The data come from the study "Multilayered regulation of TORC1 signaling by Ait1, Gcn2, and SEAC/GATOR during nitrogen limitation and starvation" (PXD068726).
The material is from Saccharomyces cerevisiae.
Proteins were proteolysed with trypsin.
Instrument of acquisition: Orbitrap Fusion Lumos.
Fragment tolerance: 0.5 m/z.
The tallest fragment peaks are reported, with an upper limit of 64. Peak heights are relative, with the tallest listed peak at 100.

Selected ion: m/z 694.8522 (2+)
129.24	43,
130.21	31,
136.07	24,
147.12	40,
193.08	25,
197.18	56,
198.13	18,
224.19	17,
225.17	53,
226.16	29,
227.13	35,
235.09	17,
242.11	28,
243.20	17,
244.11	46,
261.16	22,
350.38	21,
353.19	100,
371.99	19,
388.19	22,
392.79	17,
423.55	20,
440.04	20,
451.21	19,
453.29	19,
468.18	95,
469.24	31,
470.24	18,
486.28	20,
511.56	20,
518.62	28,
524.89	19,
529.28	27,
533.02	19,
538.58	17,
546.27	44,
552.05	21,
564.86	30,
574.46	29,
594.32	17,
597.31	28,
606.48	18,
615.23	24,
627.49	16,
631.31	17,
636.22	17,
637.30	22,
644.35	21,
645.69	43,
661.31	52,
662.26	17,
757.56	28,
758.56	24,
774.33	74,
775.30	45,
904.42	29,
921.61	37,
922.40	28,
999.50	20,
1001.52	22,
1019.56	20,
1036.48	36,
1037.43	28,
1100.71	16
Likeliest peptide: [Gln->pyro-Glu]-QLQDFLDRENK
Est. probability: 0.99
Other candidates: nothing close
Theoretical neutral mass: 1387.6732 Da
Mass error: +12.0 ppm
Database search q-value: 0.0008
Precursor neutral mass: 1387.690 Da
Order not shown by the fragments: Q1-L2
Identified fragments: 353.19: b3; 468.18: b4; 774.33: y6; 197.18: a2; 225.17: b2; 661.31: y5; 244.11: y2-NH3; 775.30: y6 iso1; 546.27: y4; 147.12: y1; 921.61: y7; 1036.48: y8; 469.24: b4 iso1; 564.86: b9++; 904.42: y7-NH3; 1037.43: y8 iso1; 597.31: b5-H2O; 529.28: y4-NH3; 615.23: b5; 261.16: y2; 999.50: b8; 451.21: b4-NH3; 662.26: y5 iso1